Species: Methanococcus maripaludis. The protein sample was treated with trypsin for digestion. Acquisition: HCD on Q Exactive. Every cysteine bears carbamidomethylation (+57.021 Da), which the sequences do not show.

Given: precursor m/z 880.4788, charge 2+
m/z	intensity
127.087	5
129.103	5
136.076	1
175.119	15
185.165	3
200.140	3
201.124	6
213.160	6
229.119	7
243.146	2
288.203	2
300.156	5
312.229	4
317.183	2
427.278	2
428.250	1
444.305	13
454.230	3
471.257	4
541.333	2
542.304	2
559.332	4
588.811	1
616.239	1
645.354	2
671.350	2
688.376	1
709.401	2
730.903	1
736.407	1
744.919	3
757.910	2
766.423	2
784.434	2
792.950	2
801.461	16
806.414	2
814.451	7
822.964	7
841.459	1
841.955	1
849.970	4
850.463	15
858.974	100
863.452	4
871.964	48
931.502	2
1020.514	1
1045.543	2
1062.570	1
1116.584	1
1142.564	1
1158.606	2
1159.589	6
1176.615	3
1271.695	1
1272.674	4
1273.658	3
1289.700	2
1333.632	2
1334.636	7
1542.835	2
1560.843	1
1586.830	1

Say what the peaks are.
175.119 -> y1 | 444.305 -> y3 | 559.332 -> y4 | 688.376 -> y5 | 801.461 -> y6 | 1062.570 -> y8 | 1176.615 -> y9 | 588.811 -> y9(2+) | 1289.700 -> y10 | 645.354 -> y10(2+) | 730.903 -> y11(2+) | 766.423 -> y12(2+) | 822.964 -> y13(2+) | 229.119 -> b2 | 300.156 -> b3 | 471.257 -> b4 | 427.278 -> y3-17 | 542.304 -> y4-17 | 671.350 -> y5-17 | 784.434 -> y6-17 | 931.502 -> y7-17 | 1045.543 -> y8-17 | 1158.606 -> y9-18 | 1159.589 -> y9-17 | 1271.695 -> y10-18 | 1272.674 -> y10-17 | 757.910 -> y12-17(2+) | 814.451 -> y13-17(2+) | 454.230 -> b4-17 | 201.124 -> a2 | 871.964 -> parent-17(2+) | 243.146 -> AK(carb) internal

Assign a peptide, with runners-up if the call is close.
DIAK(carb)INNFIEDLRR
Match probability: 90%

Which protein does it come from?
Aspartokinase (H0S71_01715, A0A7J9NP46), residues 61 to 74; number of other genes with the same peptide: 8.

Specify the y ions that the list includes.
y1, y3, y4, y5, y6, y8, y9, y10, y11, y12 and y13.